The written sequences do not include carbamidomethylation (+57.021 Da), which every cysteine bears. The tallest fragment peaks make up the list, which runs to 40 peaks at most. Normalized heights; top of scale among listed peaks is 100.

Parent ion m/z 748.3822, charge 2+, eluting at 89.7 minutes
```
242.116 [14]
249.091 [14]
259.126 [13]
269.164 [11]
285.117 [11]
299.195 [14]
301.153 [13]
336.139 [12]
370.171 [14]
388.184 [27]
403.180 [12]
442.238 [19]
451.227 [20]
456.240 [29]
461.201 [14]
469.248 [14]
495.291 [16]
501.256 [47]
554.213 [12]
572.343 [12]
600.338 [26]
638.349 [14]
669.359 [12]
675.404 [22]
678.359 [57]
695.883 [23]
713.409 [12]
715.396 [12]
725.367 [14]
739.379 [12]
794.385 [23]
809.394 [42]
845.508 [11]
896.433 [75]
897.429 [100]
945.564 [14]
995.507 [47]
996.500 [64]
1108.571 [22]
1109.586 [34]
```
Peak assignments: 896.433: y7+, 678.359: y5+, 995.507: y8+, 809.394: y6+, 388.184: b4+, 600.338: b6+, 1108.571: y9+, 451.227: y3+, 242.116: b3-H2O+, 370.171: b4-H2O+, 301.153: int TAQ, 669.359: b7-H2O+, 572.343: a6+, 739.379: p-H2O++
Hits: {"STAQLVSMLNEFR": "99%"}
Chemical formula: C64H106N18O21S | Precursor mass error: -0.1 ppm | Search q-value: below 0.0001 | From protein: Uncharacterized protein C1F12.04c (SPAC1F12.04c, Q10346) | Protein positions: 37-49 | Measured neutral mass: 1494.750 Da | Residues whose order the peaks leave open: S1-Q4, L9-N10, E11-R13

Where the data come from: The sample material stems from Schizosaccharomyces pombe 927. Experimental condition: material: mitochondria; extract: anti-cMyc immunoprecipitate. Proteins were digested with trypsin. Acquired on timsTOF Pro.